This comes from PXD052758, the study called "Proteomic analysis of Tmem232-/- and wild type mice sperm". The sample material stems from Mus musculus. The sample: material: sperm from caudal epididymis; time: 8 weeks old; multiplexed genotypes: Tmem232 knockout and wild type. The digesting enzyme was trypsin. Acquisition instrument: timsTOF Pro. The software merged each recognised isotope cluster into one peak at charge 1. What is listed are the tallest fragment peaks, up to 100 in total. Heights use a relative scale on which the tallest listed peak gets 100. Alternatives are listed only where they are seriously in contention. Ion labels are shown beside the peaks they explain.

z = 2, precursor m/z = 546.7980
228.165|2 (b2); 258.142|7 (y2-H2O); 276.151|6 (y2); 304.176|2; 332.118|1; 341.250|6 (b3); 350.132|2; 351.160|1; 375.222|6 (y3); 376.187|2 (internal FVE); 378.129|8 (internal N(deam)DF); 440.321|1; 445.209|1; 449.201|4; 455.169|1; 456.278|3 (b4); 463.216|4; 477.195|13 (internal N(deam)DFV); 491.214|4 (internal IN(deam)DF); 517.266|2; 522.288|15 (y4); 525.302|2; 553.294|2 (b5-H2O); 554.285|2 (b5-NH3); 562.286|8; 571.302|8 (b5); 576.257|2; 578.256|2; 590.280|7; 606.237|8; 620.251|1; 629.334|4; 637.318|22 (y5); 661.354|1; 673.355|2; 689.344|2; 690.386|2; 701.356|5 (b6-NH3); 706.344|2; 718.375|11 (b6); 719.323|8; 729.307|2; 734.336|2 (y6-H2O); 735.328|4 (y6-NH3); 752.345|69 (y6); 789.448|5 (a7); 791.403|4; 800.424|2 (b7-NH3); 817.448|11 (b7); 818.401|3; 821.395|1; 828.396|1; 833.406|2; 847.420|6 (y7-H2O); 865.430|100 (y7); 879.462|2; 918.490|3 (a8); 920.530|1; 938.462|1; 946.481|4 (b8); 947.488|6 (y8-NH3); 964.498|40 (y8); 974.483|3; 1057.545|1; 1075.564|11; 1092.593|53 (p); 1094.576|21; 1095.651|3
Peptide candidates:
1. KVIN(deam)DFVEK | 0.99
Mods: deamidation on N4 | Chemical formula: C50H81N11O16 | Mass error: -4.4 ppm | Backbone bonds with an ion: 8 of 8 | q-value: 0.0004 | Order not fixed by the main ion series: none